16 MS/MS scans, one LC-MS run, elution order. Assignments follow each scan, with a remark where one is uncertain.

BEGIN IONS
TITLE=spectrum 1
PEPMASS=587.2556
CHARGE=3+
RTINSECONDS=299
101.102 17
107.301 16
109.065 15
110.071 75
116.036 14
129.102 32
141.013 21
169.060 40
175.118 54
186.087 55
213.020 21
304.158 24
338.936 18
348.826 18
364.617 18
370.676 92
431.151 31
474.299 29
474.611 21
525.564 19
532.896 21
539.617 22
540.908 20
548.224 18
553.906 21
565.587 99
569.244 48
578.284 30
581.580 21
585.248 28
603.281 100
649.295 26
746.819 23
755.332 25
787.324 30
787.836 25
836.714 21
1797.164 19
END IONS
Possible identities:
#1 GQM(ox)EKNDEAHGNGAER selected as M+1: 90%
Elemental formula: C67H107N25O29S; Calculated mass: 1757.7387 Da; Backbone bonds with an ion: 7 of 15
Peak labels:
mz,ion
175.118,y1 +R
304.158,y2 +E
603.281,y6
370.676,y7++ +H
585.248,y11++
649.295,y12++ +K
186.087,b2 +GQ
169.060,b2-NH3
755.332,b7-CH4SO
565.587,prec-CH4SO+++
110.071,Imm-H

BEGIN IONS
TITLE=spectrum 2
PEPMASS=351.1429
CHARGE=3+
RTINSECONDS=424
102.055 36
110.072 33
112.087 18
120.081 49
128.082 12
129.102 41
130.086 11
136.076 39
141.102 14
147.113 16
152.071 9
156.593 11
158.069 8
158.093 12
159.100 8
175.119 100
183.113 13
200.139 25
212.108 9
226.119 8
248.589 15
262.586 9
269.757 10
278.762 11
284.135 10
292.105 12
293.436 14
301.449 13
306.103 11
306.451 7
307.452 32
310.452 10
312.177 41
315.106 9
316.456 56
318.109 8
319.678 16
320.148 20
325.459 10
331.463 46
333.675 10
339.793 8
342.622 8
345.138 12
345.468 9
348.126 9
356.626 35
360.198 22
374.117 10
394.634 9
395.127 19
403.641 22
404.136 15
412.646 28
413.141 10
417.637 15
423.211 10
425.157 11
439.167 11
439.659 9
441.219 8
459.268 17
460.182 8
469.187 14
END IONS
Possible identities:
#1 NLEESEHR with a calcium ion in place of two protons (+37.947 Da) (unlocalised): 90%
Peak labels:
mz,ion
175.119,y1 +R
312.177,y2 +H
156.593,y2++
441.219,y3 +E
348.126,y5++ +E(ca)S
412.646,y6++ +E
469.187,y7++ +L
158.093,y1-NH3
423.211,y3-H2O
212.108,y3-H2O++
403.641,y6-H2O++
404.136,y6-NH3++
460.182,y7-H2O++
200.139,a2
345.138,prec-H2O+++
345.468,prec-NH3+++
102.055,Imm-E
110.072,Imm-H
112.087,Imm-R-NH3

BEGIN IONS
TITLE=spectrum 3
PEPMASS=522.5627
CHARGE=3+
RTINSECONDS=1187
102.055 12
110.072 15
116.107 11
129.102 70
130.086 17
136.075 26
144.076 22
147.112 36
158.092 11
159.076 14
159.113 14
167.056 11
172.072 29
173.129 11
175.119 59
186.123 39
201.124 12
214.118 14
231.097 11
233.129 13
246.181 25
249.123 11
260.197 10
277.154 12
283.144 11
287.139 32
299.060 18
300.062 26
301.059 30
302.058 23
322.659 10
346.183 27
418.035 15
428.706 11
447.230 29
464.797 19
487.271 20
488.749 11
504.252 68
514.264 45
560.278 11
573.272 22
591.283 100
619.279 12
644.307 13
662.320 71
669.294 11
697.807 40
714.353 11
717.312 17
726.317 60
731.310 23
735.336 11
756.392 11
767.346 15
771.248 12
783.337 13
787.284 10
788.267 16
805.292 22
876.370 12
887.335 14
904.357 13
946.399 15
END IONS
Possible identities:
#1 NGGCDRDSVASGTGNR: 99%
Elemental formula: C57H96N24O26S; Calculated mass: 1564.6648 Da; Precursor mass error: +0.9 ppm; Backbone bonds with an ion: 11 of 15
Peak labels:
mz,ion
175.119,y1 +R
346.183,y3 +GN
447.230,y4 +T
504.252,y5 +G
591.283,y6 +S
662.320,y7 +A
560.278,y11++
669.294,y13++ +CD
697.807,y14++ +G
726.317,y15++ +G
172.072,b2 +NG
805.292,b8
904.357,b9 +V
158.092,y1-NH3
573.272,y6-H2O
287.139,y6-H2O++
644.307,y7-H2O
322.659,y7-H2O++
717.312,y15-H2O++
787.284,b8-H2O
788.267,b8-NH3
887.335,b9-NH3
144.076,a2
783.337,prec++
159.076,AS internal

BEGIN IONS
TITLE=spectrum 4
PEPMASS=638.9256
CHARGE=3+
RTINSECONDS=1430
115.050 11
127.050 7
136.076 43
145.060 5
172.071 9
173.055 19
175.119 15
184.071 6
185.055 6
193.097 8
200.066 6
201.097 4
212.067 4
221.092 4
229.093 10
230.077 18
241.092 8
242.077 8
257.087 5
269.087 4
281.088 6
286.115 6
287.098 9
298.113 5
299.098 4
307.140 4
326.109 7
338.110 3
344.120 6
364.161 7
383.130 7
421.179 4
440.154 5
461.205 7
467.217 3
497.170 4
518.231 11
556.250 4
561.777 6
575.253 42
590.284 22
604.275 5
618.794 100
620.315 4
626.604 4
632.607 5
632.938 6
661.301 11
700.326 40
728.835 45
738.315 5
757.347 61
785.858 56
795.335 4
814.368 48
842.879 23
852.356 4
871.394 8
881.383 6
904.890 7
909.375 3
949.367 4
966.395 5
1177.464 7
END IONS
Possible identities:
#1 DGGNRN(deam)GGGYGGGGYGGGGGDR: 90%
Elemental formula: C74H107N29O32; Calculated mass: 1913.7637 Da; Precursor mass error: -4.6 ppm; Backbone bonds with an ion: 12 of 21
Peak labels:
mz,ion
175.119,y1 +R
461.205,y5
518.231,y6 +G
575.253,y7 +G
738.315,y8 +Y
795.335,y9 +G
852.356,y10 +G
909.375,y11 +G
966.395,y12 +G
173.055,b2 +DG
230.077,b3 +G
344.120,b4 +N
949.367,b10
1177.464,b14
212.067,b3-H2O
326.109,b4-H2O
145.060,a2
172.071,GGG internal
229.093,GGN internal
287.098,N(deam)GGG internal
136.076,Imm-Y

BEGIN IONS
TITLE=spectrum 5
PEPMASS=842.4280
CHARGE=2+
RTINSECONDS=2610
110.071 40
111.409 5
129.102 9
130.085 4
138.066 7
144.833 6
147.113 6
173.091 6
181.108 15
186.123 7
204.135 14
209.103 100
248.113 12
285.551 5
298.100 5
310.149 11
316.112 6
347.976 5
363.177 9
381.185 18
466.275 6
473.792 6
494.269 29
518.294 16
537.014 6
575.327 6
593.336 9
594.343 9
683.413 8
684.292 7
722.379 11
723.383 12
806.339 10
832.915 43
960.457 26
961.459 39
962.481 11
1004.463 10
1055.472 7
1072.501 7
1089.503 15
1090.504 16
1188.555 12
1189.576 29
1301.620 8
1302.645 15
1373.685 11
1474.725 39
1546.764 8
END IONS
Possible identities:
#1 HATAIVEPTEDGGSIGK selected as M+2: 99%
Elemental formula: C71H116N20O27; Calculated mass: 1680.8319 Da; Backbone bonds with an ion: 9 of 16
Peak labels:
mz,ion
147.113,y1 +K
204.135,y2 +G
518.294,y6
960.457,y10
1089.503,y11 +E
1188.555,y12 +V
209.103,b2 +HA
310.149,b3 +T
381.185,b4 +A
494.269,b5 +I
593.336,b6 +V
722.379,b7 +E
129.102,y1-H2O
130.085,y1-NH3
186.123,y2-H2O
363.177,b4-H2O
575.327,b6-H2O
181.108,a2
466.275,a5
832.915,prec-NH3++
173.091,AT internal
110.071,Imm-H
594.343,b6 13C
723.383,b7 13C
961.459,y10 13C
1090.504,y11 13C

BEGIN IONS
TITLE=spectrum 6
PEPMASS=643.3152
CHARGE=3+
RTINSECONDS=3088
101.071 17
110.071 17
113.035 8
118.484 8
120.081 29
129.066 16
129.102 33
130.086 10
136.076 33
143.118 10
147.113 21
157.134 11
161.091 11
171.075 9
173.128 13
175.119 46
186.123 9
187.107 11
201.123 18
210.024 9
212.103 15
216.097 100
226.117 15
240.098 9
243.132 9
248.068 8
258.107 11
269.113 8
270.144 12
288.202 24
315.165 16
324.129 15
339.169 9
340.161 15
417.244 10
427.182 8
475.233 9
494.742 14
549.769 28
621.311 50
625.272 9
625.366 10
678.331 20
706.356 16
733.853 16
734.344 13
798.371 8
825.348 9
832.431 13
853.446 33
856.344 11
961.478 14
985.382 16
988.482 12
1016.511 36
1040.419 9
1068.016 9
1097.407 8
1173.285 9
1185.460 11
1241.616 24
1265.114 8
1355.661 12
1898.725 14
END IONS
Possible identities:
#1 TNVEQNPQYGEHIEIR selected as M+1: 99%
Elemental formula: C82H127N25O29; Calculated mass: 1925.9232 Da; Backbone bonds with an ion: 9 of 15
Peak labels:
mz,ion
175.119,y1 +R
288.202,y2 +I
417.244,y3 +E
853.446,y7
1016.511,y8 +Y
1241.616,y10 +PQ
621.311,y10++
1355.661,y11 +N
678.331,y11++
216.097,b2 +TN
315.165,b3 +V
733.853,y12-NH3++
798.371,y13-NH3++
427.182,b4-NH3
212.103,NP internal
226.117,PQ internal
240.098,EQ-H2O internal
243.132,IE internal
258.107,EQ internal
324.129,GEH internal
340.161,QNP internal
101.071,Imm-Q
110.071,Imm-H
136.076,Imm-Y

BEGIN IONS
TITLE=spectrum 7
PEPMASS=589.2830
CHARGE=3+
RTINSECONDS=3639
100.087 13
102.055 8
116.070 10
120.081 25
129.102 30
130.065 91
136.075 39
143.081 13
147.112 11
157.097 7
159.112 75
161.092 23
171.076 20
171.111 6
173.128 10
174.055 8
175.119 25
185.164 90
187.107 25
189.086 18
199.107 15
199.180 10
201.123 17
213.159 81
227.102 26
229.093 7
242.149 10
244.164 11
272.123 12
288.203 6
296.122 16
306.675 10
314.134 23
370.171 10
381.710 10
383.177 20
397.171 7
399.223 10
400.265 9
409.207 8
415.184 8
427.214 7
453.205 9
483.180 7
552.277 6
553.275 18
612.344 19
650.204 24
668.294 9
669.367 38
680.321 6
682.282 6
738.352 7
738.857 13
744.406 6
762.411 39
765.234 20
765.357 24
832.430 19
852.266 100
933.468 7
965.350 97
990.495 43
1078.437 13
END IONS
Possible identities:
#1 TSTPESIW(diox)YGPDRPK: 85%
Elemental formula: C78H116N20O27; Calculated mass: 1764.8319 Da; Precursor mass error: -2.7 ppm; Backbone bonds with an ion: 8 of 14
Peak labels:
mz,ion
147.112,y1 +K
244.164,y2 +P
400.265,y3 +R
612.344,y5 +PD
306.675,y5++
669.367,y6 +G
832.430,y7 +Y
738.857,y12++
189.086,b2 +TS
129.102,y1-H2O
171.076,b2-H2O
272.123,b3-H2O
161.092,a2
102.055,Imm-E
136.075,Imm-Y

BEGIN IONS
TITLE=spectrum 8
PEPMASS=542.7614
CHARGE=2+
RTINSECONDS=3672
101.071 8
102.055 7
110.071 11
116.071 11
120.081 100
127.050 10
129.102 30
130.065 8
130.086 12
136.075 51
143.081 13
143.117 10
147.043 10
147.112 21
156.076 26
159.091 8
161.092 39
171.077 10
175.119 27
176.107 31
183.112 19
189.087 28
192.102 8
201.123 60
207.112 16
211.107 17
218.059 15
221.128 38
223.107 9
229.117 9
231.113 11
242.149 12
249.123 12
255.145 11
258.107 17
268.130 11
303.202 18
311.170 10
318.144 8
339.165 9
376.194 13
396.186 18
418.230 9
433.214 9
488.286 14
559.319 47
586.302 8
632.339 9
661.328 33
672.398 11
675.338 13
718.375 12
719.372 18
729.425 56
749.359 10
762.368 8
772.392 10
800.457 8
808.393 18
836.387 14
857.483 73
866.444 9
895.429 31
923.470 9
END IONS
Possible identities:
#1 TSSFGWDGVK selected as M+1: 99%
Elemental formula: C49H70N12O16; Calculated mass: 1082.5033 Da; Backbone bonds with an ion: 6 of 9
Peak labels:
mz,ion
147.112,y1 +K
303.202,y3 +GV
418.230,y4 +D
661.328,y6 +GW
808.393,y7 +F
895.429,y8 +S
189.087,b2 +TS
129.102,y1-H2O
130.086,y1-NH3
586.302,y5-H2O
396.186,y7-NH3++
171.077,b2-H2O
258.107,b3-H2O
161.092,a2
120.081,Imm-F
159.091,Imm-W

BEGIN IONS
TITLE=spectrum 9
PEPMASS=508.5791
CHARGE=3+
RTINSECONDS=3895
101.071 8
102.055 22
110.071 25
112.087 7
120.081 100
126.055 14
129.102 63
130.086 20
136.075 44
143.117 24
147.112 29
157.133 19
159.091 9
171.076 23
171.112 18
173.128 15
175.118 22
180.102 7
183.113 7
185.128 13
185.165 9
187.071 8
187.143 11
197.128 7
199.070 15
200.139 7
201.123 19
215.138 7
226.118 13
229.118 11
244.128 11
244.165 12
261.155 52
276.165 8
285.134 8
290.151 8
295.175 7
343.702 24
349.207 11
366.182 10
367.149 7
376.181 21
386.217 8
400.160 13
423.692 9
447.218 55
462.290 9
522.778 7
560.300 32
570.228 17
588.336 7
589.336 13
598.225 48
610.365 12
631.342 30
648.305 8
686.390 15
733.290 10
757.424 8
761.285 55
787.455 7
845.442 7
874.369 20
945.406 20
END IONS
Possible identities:
#1 ESDFHYIALADNK selected as M+1: 99%
Elemental formula: C68H99N17O23; Calculated mass: 1521.7100 Da; Backbone bonds with an ion: 7 of 12
Peak labels:
mz,ion
147.112,y1 +K
261.155,y2 +N
376.181,y3 +D
447.218,y4 +A
560.300,y5 +L
631.342,y6 +A
522.778,y9++ +HYI
129.102,y1-H2O
130.086,y1-NH3
244.128,y2-NH3
199.070,b2-H2O
598.225,b5-H2O
761.285,b6-H2O
874.369,b7-H2O
945.406,b8-H2O
102.055,a1
157.133,IA-CO internal
185.128,IA internal
187.071,AD internal
285.134,FH internal
400.160,DFH internal
110.071,Imm-H
120.081,Imm-F
136.075,Imm-Y

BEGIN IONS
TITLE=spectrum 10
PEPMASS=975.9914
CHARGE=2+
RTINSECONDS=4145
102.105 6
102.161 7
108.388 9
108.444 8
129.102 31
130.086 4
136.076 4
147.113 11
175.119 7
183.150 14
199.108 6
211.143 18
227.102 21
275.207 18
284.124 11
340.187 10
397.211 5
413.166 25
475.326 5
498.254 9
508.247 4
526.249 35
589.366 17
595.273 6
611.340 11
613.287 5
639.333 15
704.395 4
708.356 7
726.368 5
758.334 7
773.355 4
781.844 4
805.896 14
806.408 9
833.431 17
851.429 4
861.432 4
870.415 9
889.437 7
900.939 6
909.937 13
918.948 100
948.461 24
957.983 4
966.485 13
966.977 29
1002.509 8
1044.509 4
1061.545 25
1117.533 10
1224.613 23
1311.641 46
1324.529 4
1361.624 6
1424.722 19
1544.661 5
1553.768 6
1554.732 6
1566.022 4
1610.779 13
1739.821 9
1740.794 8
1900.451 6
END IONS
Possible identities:
#1 IPEGELSYIDEDNSLKK selected as M+1: 99%
Elemental formula: C85H136N20O32; Calculated mass: 1948.9630 Da; Backbone bonds with an ion: 15 of 16
Peak labels:
mz,ion
147.113,y1 +K
275.207,y2 +K
475.326,y4 +SL
589.366,y5 +N
704.395,y6 +D
833.431,y7 +E
948.461,y8 +D
1061.545,y9 +I
1224.613,y10 +Y
1311.641,y11 +S
1424.722,y12 +L
1553.768,y13 +E
1610.779,y14 +G
805.896,y14++
1739.821,y15 +E
870.415,y15++
918.948,y16++ +P
211.143,b2 +IP
340.187,b3 +E
397.211,b4 +G
526.249,b5 +E
639.333,b6 +L
726.368,b7 +S
889.437,b8 +Y
1002.509,b9 +I
1117.533,b10 +D
1361.624,b12 +ED
129.102,y1-H2O
130.086,y1-NH3
1044.509,y9-NH3
909.937,y16-H2O++
508.247,b5-H2O
708.356,b7-H2O
1544.661,b14-H2O
183.150,a2
498.254,a5
611.340,a6
861.432,a8
966.485,prec-H2O++
966.977,prec-NH3++
199.108,PE-CO internal
227.102,PE internal
284.124,PEG internal
413.166,PEGE internal
136.076,Imm-Y

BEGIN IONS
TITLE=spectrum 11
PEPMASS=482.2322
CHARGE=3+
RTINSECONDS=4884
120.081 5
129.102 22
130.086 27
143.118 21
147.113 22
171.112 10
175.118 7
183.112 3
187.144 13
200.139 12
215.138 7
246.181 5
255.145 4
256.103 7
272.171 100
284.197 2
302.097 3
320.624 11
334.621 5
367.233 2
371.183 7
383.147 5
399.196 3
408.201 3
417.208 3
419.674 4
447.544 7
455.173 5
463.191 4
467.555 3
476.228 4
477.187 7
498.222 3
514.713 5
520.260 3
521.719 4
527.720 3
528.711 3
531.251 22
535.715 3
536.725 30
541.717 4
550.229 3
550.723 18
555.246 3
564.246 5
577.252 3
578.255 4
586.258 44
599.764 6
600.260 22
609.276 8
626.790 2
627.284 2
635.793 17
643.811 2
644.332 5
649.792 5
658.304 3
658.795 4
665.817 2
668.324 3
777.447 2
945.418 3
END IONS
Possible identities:
#1 NLC(cam)LEPTSFVVK with a calcium ion in place of two protons (+37.947 Da) (unlocalised): 40%
Peak labels:
mz,ion
147.113,y1 +K
246.181,y2 +V
777.447,y7
609.276,y10++ +C(cam)LE(ca)
665.817,y11++ +L
129.102,y1-H2O
130.086,y1-NH3
520.260,y9-H2O++
200.139,a2
476.228,prec-H2O+++
120.081,Imm-F

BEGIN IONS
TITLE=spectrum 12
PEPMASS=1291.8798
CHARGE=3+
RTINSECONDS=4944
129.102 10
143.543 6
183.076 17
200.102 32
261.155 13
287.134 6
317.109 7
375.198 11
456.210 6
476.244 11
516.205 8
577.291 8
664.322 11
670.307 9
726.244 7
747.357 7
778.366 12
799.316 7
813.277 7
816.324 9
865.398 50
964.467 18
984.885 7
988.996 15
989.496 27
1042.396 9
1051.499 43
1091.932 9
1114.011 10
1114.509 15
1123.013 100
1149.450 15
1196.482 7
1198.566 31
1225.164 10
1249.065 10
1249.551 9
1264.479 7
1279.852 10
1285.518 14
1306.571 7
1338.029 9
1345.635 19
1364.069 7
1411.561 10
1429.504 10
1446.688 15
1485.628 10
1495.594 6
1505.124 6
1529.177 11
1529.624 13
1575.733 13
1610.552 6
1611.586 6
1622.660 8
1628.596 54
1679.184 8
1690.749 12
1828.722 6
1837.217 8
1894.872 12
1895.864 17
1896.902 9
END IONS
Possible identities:
#1 AQSGGDNWSGWDDHDPKDDVDETFFSVSNSTTNNK selected as M+1: 99%
Elemental formula: C163H230N46O65; Calculated mass: 3871.6106 Da; Backbone bonds with an ion: 24 of 34
Peak labels:
mz,ion
261.155,y2 +NK
375.198,y3 +N
476.244,y4 +T
577.291,y5 +T
664.322,y6 +S
778.366,y7 +N
865.398,y8 +S
964.467,y9 +V
1051.499,y10 +S
1198.566,y11 +F
1345.635,y12 +F
1446.688,y13 +T
1575.733,y14 +E
1690.749,y15 +D
1123.013,y20++
1249.065,y22++ +HD
1306.571,y23++ +D
1485.628,y26++ +GWD
200.102,b2 +AQ
287.134,b3 +S
516.205,b6 +GGD
816.324,b8 +NW
1628.596,b15
984.885,b18++ +PKD
1042.396,b19++ +D
1091.932,b20++ +V
1149.450,b21++ +D
1338.029,b24++ +ETF
1411.561,b25++ +F
129.102,y1-H2O
1114.011,y20-H2O++
1114.509,y20-NH3++
183.076,b2-NH3
1495.594,b27-H2O++
317.109,SGGD internal
456.210,DPKD internal
670.307,PKDDVD internal

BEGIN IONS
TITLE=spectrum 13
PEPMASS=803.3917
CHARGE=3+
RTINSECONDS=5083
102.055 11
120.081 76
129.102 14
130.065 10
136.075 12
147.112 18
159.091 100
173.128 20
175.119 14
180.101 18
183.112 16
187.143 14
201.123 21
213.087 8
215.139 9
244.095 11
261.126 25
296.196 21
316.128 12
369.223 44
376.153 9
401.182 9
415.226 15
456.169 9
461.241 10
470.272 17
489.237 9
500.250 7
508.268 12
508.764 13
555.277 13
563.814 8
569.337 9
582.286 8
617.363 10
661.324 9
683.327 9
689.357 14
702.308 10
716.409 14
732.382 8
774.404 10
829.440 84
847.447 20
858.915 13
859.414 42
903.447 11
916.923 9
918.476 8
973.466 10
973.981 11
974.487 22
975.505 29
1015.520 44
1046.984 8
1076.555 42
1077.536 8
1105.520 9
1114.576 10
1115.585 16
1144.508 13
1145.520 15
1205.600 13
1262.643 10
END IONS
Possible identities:
#1 VTLM(ox)LDPDN(deam)EFVWPDDKVQK selected as M+2: 90%
Elemental formula: C108H164N24O36S; Calculated mass: 2405.1461 Da; Backbone bonds with an ion: 12 of 19
Peak labels:
mz,ion
147.112,y1 +K
617.363,y5
732.382,y6 +D
829.440,y7 +P
415.226,y7++
1015.520,y8 +W
508.268,y8++
1114.576,y9 +V
859.414,y14++
916.923,y15++ +D
973.466,y16++ +L
1046.984,y17++ +M(ox)
201.123,b2 +VT
461.241,b4 +LM(ox)
689.357,b6 +LD
1145.520,b10
129.102,y1-H2O
183.112,b2-H2O
296.196,b3-H2O
173.128,a2
187.143,TL-CO internal
213.087,DP internal
215.139,TL internal
261.126,LM(ox) internal
376.153,M(ox)LD internal
489.237,LM(ox)LD internal
555.277,PDDKV internal
102.055,Imm-E
120.081,Imm-F
159.091,Imm-W
1115.585,y9 13C

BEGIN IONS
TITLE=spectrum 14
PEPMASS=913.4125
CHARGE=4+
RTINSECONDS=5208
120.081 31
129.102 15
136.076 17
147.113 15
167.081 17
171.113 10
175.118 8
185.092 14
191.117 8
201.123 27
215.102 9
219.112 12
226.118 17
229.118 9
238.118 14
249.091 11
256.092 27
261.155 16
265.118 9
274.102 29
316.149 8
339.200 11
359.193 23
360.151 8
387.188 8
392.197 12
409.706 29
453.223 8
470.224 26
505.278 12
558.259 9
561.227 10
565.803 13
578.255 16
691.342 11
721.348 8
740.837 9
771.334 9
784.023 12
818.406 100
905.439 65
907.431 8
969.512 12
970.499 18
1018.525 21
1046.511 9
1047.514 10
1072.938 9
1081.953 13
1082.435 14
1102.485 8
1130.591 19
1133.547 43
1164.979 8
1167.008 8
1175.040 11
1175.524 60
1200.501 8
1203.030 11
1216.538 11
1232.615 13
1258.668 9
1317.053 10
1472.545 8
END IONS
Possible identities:
#1 FASSNAISSDDFFDRDEGGGSPSAVDLSPSELMNK selected as M+1: 90%
Elemental formula: C154H233N41O60S; Calculated mass: 3648.6162 Da; Backbone bonds with an ion: 14 of 34
Peak labels:
mz,ion
147.113,y1 +K
261.155,y2 +N
392.197,y3 +M
505.278,y4 +L
721.348,y6 +SE
818.406,y7 +P
409.706,y7++
905.439,y8 +S
453.223,y8++
1018.525,y9 +L
1133.547,y10 +D
1232.615,y11 +V
219.112,b2 +FA
578.255,b6
691.342,b7 +I
1081.953,b21++
129.102,y1-H2O
561.227,b6-NH3
1072.938,b21-H2O++
1164.979,b23-H2O++
1200.501,b24-H2O++
191.117,a2
167.081,SP-H2O internal
171.113,AV internal
185.092,SP internal
201.123,IS internal
215.102,VD internal
229.118,DL internal
316.149,DLS internal
359.193,AISS internal
360.151,ASSN internal
470.224,PSAVD internal
558.259,PSELM internal
120.081,Imm-F

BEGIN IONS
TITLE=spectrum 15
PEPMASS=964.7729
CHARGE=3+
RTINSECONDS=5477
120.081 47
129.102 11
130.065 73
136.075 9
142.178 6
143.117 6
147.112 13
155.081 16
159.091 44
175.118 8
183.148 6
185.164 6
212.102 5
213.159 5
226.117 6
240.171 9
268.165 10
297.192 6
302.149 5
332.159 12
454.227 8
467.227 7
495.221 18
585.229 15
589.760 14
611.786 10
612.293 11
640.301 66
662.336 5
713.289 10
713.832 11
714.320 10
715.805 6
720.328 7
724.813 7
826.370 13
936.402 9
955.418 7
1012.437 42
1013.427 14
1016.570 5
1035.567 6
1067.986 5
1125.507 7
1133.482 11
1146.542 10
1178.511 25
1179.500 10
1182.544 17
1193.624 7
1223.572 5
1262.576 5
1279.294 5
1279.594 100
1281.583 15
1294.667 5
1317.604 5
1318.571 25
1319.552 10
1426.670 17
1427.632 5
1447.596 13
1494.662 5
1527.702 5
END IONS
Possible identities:
#1 YPAYPQSENQWTFPGIGELQC(cam)YDK selected as M+1: 99%
Elemental formula: C132H183N31O41S; Calculated mass: 2890.2908 Da; Backbone bonds with an ion: 16 of 23
Peak labels:
mz,ion
147.112,y1 +K
585.229,y4 +C(cam)YD
713.289,y5 +Q
826.370,y6 +L
955.418,y7 +E
1012.437,y8 +G
1125.507,y9 +I
1182.544,y10 +G
1279.594,y11 +P
640.301,y11++
1426.670,y12 +F
713.832,y12++
1527.702,y13 +T
332.159,b3 +YPA
495.221,b4 +Y
720.328,b6 +PQ
936.402,b8 +SE
1178.511,b10 +NQ
129.102,y1-H2O
1262.576,y11-NH3
1447.596,b12-H2O
467.227,a4
155.081,PG internal
226.117,PQ internal
268.165,PGI internal
302.149,FPG internal
454.227,PGIGE internal
120.081,Imm-F
136.075,Imm-Y
159.091,Imm-W

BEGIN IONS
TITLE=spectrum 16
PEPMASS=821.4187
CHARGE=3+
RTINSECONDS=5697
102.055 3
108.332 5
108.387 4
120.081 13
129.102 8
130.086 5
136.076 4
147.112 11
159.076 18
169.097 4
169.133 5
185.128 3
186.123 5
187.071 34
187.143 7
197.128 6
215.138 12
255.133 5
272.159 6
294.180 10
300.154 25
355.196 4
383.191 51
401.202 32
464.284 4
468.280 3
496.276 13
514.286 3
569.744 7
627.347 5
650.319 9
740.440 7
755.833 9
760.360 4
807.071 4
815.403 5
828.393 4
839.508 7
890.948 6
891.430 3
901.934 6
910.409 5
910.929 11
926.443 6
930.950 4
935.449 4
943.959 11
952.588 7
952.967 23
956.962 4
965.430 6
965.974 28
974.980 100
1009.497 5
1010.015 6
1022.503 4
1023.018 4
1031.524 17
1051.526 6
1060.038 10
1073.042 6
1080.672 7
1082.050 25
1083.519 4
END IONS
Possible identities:
#1 DALTLPATTTDEDKLVLYGLFK and a calcium ion in place of two protons (+37.947 Da), position not fixed by the fragments: 90%
Peak labels:
mz,ion
147.112,y1 +K
294.180,y2 +F
464.284,y4 +GL
627.347,y5 +Y
740.440,y6 +L
839.508,y7 +V
952.588,y8 +L
1080.672,y9 +K
890.948,y15++
926.443,y16++ +A
974.980,y17++ +P
1031.524,y18++ +L
1082.050,y19++ +T
187.071,b2 +DA
300.154,b3 +L
401.202,b4 +T
514.286,b5 +L
755.833,b14++
129.102,y1-H2O
130.086,y1-NH3
468.280,y8-NH3++
965.974,y17-H2O++
1022.503,y18-H2O++
1023.018,y18-NH3++
1073.042,y19-H2O++
383.191,b4-H2O
496.276,b5-H2O
159.076,a2
272.159,a3
815.403,prec-H2O+++
169.097,PA internal
185.128,AL internal
187.143,LT-CO internal
197.128,LT-H2O internal
215.138,LT internal
102.055,Imm-E
120.081,Imm-F
136.076,Imm-Y

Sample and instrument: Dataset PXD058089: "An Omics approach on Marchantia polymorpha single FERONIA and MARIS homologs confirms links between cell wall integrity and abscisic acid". The sample derives from Marchantia polymorpha. Recorded for this sample: run type: fraction series; material: thallus with rhizoids; pooled conditions: Tak-1, Tak-2, Mpfer-1, Mpmri-1; extract: strong cation exchange fractionation; fraction: SCX fraction 7. The proteins were cleaved with trypsin. Instrument: Q Exactive Plus (fragmentation by HCD).